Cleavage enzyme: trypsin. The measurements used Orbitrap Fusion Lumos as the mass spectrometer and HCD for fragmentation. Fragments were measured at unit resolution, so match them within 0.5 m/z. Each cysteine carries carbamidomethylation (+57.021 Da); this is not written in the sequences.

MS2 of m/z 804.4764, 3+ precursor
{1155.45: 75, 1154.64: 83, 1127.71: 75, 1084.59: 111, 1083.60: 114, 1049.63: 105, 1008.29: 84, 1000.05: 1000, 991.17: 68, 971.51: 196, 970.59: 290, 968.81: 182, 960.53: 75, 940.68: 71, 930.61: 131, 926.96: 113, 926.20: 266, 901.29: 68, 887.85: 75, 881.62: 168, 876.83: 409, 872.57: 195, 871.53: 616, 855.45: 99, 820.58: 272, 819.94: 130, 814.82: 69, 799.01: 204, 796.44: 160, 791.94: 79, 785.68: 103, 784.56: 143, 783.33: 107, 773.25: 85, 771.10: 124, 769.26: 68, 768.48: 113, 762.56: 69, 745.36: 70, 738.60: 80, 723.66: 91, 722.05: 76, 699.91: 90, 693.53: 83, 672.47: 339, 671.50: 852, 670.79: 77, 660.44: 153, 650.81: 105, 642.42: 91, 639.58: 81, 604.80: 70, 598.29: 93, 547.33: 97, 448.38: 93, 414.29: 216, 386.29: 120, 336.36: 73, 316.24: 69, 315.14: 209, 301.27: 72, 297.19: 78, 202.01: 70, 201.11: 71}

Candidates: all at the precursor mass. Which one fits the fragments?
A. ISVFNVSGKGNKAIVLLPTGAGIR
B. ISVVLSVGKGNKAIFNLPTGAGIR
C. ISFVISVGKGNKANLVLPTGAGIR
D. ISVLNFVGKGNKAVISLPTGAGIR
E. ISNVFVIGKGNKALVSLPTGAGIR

Candidate E. Matched b and y ion counts: 8 for A, 6 for B, 6 for C, 13 for D and 19 for E.

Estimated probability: 0.99
Peak annotations:
201.11	b2+
297.19	b3-H2O+
315.14	b3+
336.36	y7++
386.29	a4+
414.29	b4+
547.33	y17+++
660.44	b6+
671.50	y7+
672.47	y7+ isotope
699.91	y21+++
771.10	b15++
784.56	y8+
819.94	y17++
871.53	y9+
872.57	y9+ isotope
876.83	y18++
926.20	y19++
930.61	a9+
940.68	b9-H2O+
970.59	y10+
971.51	y10+ isotope
1000.05	y20++
1083.60	y11+
1154.64	y12+
1155.45	y12+ isotope